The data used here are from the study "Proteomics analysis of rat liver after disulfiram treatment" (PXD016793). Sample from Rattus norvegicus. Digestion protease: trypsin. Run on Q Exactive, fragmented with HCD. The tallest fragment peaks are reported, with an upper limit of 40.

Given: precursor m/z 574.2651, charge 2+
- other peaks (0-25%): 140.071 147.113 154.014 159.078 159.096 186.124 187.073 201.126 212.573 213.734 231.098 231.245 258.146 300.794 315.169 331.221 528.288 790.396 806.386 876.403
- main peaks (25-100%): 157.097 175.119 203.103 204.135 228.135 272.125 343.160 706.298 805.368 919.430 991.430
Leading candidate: GVDAVGEESER
Estimated probability: 99%
Other candidates: -
Modifications: none; Precursor mass error: +0.3 ppm; Explained intensity: 54%; Cleavages seen: 5 of 10; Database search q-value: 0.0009; Source protein: 4-hydroxybenzoate polyprenyltransferase, mitochondrial (Coq2, Q499N4); Taxon: Rattus norvegicus; Stretches of unproven order: G1-V2, G6-E10
Explained peaks: b2 157.097 | internal DA-28 159.078 | y1 175.119 | internal DA 187.073 | internal AVG 228.135 | b3 272.125 | a4 315.169 | b4 343.160 | y6 706.298 | y7 805.368 | y8 876.403 | y9 991.430